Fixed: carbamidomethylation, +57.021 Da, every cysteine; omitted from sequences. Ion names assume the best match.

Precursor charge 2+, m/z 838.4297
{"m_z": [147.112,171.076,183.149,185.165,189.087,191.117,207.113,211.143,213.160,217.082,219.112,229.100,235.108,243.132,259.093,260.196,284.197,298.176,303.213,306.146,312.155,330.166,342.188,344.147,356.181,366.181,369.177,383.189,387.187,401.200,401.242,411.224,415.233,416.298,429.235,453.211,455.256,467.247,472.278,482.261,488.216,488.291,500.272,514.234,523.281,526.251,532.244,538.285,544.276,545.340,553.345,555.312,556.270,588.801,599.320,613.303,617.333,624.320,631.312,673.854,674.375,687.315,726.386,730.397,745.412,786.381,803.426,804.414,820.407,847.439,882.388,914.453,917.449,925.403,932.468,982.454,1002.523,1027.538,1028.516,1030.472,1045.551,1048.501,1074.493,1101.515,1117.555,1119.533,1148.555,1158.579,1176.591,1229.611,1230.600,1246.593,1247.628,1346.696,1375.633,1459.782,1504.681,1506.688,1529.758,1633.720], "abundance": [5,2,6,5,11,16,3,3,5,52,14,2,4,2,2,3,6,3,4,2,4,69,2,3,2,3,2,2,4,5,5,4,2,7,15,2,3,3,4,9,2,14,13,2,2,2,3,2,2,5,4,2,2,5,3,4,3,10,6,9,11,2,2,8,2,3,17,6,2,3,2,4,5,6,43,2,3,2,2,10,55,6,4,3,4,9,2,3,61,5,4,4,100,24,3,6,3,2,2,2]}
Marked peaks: y1 = 147.11 | y2 = 303.21 | y3 = 416.30 | y4 = 545.34 | y6 = 803.43 | y7 = 932.47 | y8 = 1045.55 | y8(2+) = 523.28 | y9 = 1176.59 | y9(2+) = 588.80 | y10 = 1247.63 | y10(2+) = 624.32 | y11 = 1346.70 | y11(2+) = 673.85 | y12 = 1459.78 | y12(2+) = 730.40 | b2 = 217.08 | b3 = 330.17 | b4 = 429.24 | b5 = 500.27 | b6 = 631.31 | b13 = 1529.76 | y7-H2O = 914.45 | y8-H2O = 1027.54 | y8-NH3 = 1028.52 | y9-H2O = 1158.58 | y10-H2O = 1229.61 | y10-NH3 = 1230.60 | b3-H2O = 312.16 | b4-H2O = 411.22 | b5-H2O = 482.26 | b6-H2O = 613.30 | b7-H2O = 726.39 | a2 = 189.09 | a4 = 401.24 | a5 = 472.28 | LV-CO internal = 185.17 | LV internal = 213.16 | EL internal = 243.13 | EE internal = 259.09 | LVA internal = 284.20
Interpretation: SELVAMLEEEELRK [confident, 99%]
Modifications: none | Elemental formula: C71H122N18O26S | Calculated monoisotopic mass: 1674.8498 Da | Protein: ADP-ribosylation factor-like protein 1 (ARL1, P40616) | Neutral mass: 1674.845 Da | Residues the ladder does not order: S1-E2

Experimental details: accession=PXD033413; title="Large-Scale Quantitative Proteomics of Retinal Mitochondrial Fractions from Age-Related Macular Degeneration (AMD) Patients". The material is from Homo sapiens. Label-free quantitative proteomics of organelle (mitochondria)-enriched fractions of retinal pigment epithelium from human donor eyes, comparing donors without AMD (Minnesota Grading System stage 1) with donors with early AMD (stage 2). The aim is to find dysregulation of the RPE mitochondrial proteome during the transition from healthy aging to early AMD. Sample conditions: material: retinal pigment epithelium, organelle-enriched fraction; clinical group: early AMD (Minnesota Grading System stage 2). Digestion: trypsin. The measurements were made on Orbitrap Fusion Lumos.